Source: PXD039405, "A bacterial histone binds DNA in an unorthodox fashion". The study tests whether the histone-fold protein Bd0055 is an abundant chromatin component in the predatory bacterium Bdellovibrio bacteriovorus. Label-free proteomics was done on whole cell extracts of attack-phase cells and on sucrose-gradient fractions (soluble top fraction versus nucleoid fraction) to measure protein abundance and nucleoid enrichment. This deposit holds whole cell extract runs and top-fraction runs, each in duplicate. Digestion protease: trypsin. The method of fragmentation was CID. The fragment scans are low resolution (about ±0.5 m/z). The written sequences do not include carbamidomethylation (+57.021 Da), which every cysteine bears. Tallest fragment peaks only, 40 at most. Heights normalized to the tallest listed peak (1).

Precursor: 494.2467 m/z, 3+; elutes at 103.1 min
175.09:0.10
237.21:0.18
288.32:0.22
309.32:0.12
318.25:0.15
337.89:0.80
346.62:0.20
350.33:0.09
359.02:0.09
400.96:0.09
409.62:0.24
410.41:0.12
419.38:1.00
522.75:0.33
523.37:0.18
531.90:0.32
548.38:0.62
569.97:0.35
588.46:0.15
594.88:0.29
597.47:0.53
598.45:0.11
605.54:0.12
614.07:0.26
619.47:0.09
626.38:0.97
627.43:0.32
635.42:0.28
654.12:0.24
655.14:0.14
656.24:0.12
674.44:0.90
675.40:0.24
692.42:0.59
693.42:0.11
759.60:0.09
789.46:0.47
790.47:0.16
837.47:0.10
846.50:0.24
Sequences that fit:
1) VHLEFYGSEMIR (prob. 0.99)
Bond coverage: 9 of 11
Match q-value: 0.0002
Protein: Uncharacterized protein (Bd1327, Q6MND1)
Order taken from the database: V1-H2, E4-F5
Identified fragments:
* 175.09 = y1
* 288.32 = y2
* 419.38 = y3
* 548.38 = y4
* 635.42 = y5
* 318.25 = y5^2
* 692.42 = y6
* 346.62 = y6^2
* 237.21 = b2
* 350.33 = b3
* 626.38 = b5
* 789.46 = b6
* 846.50 = b7
* 531.90 = b9^2
* 597.47 = b10^2
* 654.12 = b11^2
* 837.47 = y7-H2O
* 614.07 = y10-H2O^2
* 588.46 = b10-H2O^2
* 627.43 = b5 isotope
* 693.42 = y6 isotope
* 790.47 = b6 isotope